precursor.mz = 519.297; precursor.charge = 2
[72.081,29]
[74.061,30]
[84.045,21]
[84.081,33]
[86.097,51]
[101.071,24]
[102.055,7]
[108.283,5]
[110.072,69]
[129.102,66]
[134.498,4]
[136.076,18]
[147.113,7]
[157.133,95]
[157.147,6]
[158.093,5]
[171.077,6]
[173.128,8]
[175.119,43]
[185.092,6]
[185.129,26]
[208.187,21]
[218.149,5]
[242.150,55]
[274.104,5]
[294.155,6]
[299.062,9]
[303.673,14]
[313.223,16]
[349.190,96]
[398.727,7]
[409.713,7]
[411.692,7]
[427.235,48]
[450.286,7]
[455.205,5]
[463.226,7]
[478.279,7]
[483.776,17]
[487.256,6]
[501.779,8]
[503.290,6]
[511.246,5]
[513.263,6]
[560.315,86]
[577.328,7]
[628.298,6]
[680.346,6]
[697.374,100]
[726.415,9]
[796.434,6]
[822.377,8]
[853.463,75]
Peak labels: y1 175.119, y4 503.290, y5 560.315, y6 697.374, y6(2+) 349.190, y7 796.434, y7(2+) 398.727, y8 853.463, y8(2+) 427.235, y9(2+) 483.776, b2 185.129, b3 242.150, b5 478.279, y1-NH3 158.093, y6-NH3 680.346, a2 157.133, internal GVH 294.155, immonium V 72.081, immonium T 74.061, immonium Q-NH3 84.045, immonium L/I 86.097, immonium Q 101.071, immonium H 110.072
Peptide matches:
  AIGVHGQTVR 0.99

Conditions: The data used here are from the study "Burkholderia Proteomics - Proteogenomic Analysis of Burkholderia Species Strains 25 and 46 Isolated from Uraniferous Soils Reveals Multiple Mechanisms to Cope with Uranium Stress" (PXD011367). Origin (species): Burkholderia sp. H5.7(2011). Conditions of this sample: strain: SRS-46; genome: SAMN08567954; material: cells; treatment: uranyl nitrate; dose: 1000 µM uranium; time: 1 day; medium: 4 M medium with 0.04% yeast extract. Proteins were digested with trypsin. What were the spectra measured on? Q Exactive.